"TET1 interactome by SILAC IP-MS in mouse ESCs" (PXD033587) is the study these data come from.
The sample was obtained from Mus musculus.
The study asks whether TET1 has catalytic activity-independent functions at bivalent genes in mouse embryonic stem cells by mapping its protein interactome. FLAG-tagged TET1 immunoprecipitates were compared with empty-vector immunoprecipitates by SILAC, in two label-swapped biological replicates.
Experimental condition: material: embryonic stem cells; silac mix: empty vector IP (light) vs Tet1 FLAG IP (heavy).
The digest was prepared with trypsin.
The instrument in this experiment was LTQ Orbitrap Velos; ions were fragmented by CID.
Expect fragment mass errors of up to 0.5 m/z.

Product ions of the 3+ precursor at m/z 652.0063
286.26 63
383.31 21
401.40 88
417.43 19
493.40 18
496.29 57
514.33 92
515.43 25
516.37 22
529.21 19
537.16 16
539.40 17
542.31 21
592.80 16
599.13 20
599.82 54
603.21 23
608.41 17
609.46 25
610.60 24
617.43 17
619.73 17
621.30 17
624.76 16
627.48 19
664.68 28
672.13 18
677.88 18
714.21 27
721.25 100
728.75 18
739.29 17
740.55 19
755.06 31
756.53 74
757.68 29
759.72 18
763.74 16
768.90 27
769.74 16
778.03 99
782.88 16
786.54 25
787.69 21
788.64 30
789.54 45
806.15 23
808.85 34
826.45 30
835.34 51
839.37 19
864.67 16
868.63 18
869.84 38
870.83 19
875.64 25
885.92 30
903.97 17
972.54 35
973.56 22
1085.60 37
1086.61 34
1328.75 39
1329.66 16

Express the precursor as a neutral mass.
Mass (neutral) 1952.997 Da, computed as (m/z − 1.00728) × 3.

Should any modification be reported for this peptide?
Yes. To be listed: a heavy SILAC label on R17.

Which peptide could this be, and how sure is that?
{"DGLNEAWADLLELIDTR[+10.0083]": "99%"}

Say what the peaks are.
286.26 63 y2 or b3
383.31 21 b4-NH3 or y3-H2O
401.40 88 y3
417.43 19 ?
493.40 18 ?
496.29 57 ?
514.33 92 y4
515.43 25 y4 isotope
516.37 22 ?
529.21 19 b5
537.16 16 ?
539.40 17 ?
542.31 21 ?
592.80 16 ?
599.13 20 ?
599.82 54 b11(2+)
603.21 23 ?
608.41 17 ?
609.46 25 y5-H2O
610.60 24 ?
617.43 17 ?
619.73 17 ?
621.30 17 ?
624.76 16 ?
627.48 19 y5
664.68 28 b12(2+)
672.13 18 ?
677.88 18 y11(2+)
714.21 27 ?
721.25 100 b13(2+)
728.75 18 ?
739.29 17 ?
740.55 19 ?
755.06 31 ?
756.53 74 y6
757.68 29 y6 isotope
759.72 18 ?
763.74 16 ?
768.90 27 ?
769.74 16 ?
778.03 99 ?
782.88 16 ?
786.54 25 b7
787.69 21 ?
788.64 30 ?
789.54 45 ?
806.15 23 ?
808.85 34 ?
826.45 30 ?
835.34 51 y14(2+) or b15(2+)
839.37 19 ?
864.67 16 ?
868.63 18 ?
869.84 38 ?
870.83 19 ?
875.64 25 ?
885.92 30 b16(2+)
903.97 17 ?
972.54 35 b9
973.56 22 b9 isotope
1085.60 37 b10
1086.61 34 ?
1328.75 39 ?
1329.66 16 ?